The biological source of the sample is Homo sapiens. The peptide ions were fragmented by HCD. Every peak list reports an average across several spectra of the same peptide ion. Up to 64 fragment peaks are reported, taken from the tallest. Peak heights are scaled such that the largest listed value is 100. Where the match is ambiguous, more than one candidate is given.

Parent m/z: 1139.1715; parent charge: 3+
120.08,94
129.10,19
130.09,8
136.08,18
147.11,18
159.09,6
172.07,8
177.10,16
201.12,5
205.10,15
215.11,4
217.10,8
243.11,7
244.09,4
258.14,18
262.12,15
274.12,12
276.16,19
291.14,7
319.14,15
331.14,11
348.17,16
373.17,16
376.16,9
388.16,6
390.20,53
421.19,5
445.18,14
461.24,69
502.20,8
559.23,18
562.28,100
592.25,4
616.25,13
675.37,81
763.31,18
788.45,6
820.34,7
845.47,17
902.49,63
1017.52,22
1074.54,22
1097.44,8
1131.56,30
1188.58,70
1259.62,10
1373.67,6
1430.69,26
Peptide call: GFGGGSGGGFGGGYGSGFGGFGGFGGGAGGGDGGILTANEK [0.99]
Modifications: none; Matched intensity: 94%; Bond coverage: 20 of 40; Source protein: Keratin, type I cytoskeletal 9 (KRT9, P35527); Species: Homo sapiens
Explained peaks: 562.28 y5 | 120.08 F immonium | 675.37 y6 | 1188.58 y13 | 461.24 y4 | 902.49 y9 | 390.20 y3 | 1131.56 y12 | 1430.69 y17 | 1017.52 y10 | 1074.54 y11 | 129.10 y1-H2O | 276.16 y2 | 147.11 y1 | 258.14 y2-H2O | 136.08 Y immonium | 559.23 b8-H2O | 763.31 b10-H2O | 845.47 y8 | 177.10 a2 | 348.17 a5 | 373.17 y3-NH3 | 262.12 b3 | 205.10 b2 | 319.14 b4 | 445.18 b6-H2O | 616.25 b9-H2O | 1259.62 y14 | 376.16 b5 | 502.20 b7-H2O | 1097.44 b14-H2O | 172.07 internal GGG | 130.09 y1-NH3 | 820.34 b11-H2O | 291.14 a4 | 243.11 internal GGGA | 1373.67 y16 | 788.45 y7 | 244.09 internal NE